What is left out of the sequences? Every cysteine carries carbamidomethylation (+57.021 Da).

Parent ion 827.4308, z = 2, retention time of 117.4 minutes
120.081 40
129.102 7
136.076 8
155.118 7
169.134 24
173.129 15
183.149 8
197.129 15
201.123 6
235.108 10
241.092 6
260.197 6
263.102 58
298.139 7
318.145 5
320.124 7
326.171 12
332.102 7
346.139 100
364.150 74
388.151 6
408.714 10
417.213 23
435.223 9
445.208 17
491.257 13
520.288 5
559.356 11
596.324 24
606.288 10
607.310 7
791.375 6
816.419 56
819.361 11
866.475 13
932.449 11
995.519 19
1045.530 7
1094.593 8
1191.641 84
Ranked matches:
1. FDTVPVEGSYWILK	near certain
Modified residues: none | Chemical formula: C80H116N16O22 | Share of listed intensity explained: 71% | Bond coverage: 8 of 13 | Protein match: Lipocalin/cytosolic fatty-acid binding domain-containing protein (NEMVEDRAFT_v1g170611, A7SH61) | Protein's organism: Nematostella vectensis | Precursor neutral mass: 1652.847 Da | Termini: one end was not made by the enzyme | Order not fixed by the main ion series: F1-D2, G8-Y10, W11-I12, L13-K14
Annotated peaks: [(260.197, "y2"), (559.356, "y4"), (866.475, "y7"), (995.519, "y8"), (1094.593, "y9"), (1191.641, "y10"), (596.324, "y10^2"), (263.102, "b2"), (364.150, "b3"), (129.102, "y1-18"), (346.139, "b3-18"), (445.208, "b4-18"), (235.108, "a2"), (169.134, "int(VP-28)"), (173.129, "int(TV-28)"), (197.129, "int(VP)"), (201.123, "int(TV)"), (326.171, "int(PVE)"), (120.081, "imm(F)"), (136.076, "imm(Y)")]

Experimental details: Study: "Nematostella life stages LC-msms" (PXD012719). Sample from Nematostella vectensis. Enzymatic digestion was performed using trypsin. The mass spectrometer used was Q Exactive, with HCD as the fragmentation method.